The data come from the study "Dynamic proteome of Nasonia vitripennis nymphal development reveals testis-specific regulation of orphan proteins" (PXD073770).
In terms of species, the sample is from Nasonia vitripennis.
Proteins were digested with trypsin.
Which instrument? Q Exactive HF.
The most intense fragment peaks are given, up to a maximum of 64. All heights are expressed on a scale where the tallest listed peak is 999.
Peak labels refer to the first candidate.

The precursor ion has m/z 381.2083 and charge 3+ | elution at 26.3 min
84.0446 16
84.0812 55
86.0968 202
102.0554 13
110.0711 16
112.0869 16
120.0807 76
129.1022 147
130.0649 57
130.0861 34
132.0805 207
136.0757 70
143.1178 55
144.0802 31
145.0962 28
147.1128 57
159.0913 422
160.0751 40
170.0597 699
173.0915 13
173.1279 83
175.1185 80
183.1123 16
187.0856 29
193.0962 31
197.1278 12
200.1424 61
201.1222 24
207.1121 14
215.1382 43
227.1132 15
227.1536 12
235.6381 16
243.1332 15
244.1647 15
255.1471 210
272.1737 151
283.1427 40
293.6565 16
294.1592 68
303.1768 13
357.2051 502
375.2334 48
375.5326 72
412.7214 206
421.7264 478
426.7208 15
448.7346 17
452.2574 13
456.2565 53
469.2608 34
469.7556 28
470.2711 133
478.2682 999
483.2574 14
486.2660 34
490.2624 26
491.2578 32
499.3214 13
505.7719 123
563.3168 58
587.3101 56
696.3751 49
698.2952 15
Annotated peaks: 478.2682 -> y8++, 357.2051 -> y6++, 421.7264 -> y7++, 159.0913 -> imm. W, 255.1471 -> y2-NH3, 412.7214 -> y7-H2O++, 86.0968 -> imm. L/I, 272.1737 -> y2, 470.2711 -> y4, 175.1185 -> y1, 375.5326 -> precursor-NH3+++, 696.3751 -> y6-NH3, 215.1382 -> internal LE-CO, 486.2660 -> internal LESR, 469.2608 -> y8-H2O++, 469.7556 -> y8-NH3++, 235.6381 -> y4++, 112.0869 -> imm. R-NH3, 84.0446 -> imm. E-H2O, 426.7208 -> b7-H2O++, 243.1332 -> internal LE, 452.2574 -> y4-H2O, 102.0554 -> imm. E
Rank 1: WLESRPTPR
Confidence: 99%
Modifications: none; Theoretical neutral mass: 1140.6040 Da; Precursor error: -0.8 ppm; Cleavages seen: 6 of 8; Observed mass: 1140.603 Da; Stretches of unproven order: S4-R5, P6-T7